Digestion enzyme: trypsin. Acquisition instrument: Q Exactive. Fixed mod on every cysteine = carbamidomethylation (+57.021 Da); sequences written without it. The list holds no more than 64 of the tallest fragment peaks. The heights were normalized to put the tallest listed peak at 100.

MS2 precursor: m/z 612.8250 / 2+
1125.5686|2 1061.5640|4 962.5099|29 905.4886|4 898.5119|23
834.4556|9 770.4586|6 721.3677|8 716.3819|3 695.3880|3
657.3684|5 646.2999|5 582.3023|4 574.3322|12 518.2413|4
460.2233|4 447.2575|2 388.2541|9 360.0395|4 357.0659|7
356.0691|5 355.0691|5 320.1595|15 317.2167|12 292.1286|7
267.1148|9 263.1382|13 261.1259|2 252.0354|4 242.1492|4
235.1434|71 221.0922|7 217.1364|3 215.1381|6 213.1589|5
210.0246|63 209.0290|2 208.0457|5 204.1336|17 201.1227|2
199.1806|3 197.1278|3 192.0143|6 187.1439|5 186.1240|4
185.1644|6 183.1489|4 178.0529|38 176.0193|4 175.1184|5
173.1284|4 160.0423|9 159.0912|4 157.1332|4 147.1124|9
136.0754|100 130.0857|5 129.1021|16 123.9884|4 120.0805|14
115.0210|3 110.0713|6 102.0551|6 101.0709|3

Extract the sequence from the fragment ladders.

Precursor record: m/z 612.8250 | charge 2+ | neutral mass 1223.635 Da.

y ladder as read from the C-terminus, with water plus a proton (19.018) as the base:
y1 147.1124: +128.0946 = K
y2 204.1336: +57.0212 = G
y3 317.2167: +113.0831 = L/I
y4 388.2541: +71.0374 = A
y5 574.3322: +186.0781 = W
y6 721.3677: +147.0355 = M(+15.99)
y7 834.4556: +113.0879 = L/I
y8 905.4886: +71.0330 = A
y9 962.5099: +57.0213 = G
y10 1125.5686: +163.0587 = Y
The gap from the last y ion to the whole peptide (MH+) is 99.07, which corresponds to V

b series, N-terminal residue first, counted from a proton (1.007):
b2 263.1382: +262.1309 = a gap, perhaps V + Y
b3 320.1595: +57.0213 = G

Answer: the peptide is VYGALM(+15.99)WALGK, with calculated mass 1223.637 Da. Telling L from I takes more than these masses.

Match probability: 99%
Annotated peaks: 129.1021 y1-H2O; 130.0857 y1-NH3; 136.0754 imm(Y); 147.1124 y1; 159.0912 imm(W); 186.1240 y2-H2O; 204.1336 y2; 221.0922 int(YG); 235.1434 a2; 242.1492 int(GAL); 261.1259 int(LM(+15.99)); 263.1382 b2; 292.1286 int(YGA); 317.2167 y3; 320.1595 b3; 388.2541 y4; 518.2413 int(ALM(+15.99)W); 574.3322 y5; 657.3684 y6-CH4SO; 721.3677 y6; 770.4586 y7-CH4SO; 834.4556 y7; 898.5119 y9-CH4SO; 905.4886 y8; 962.5099 y9; 1125.5686 y10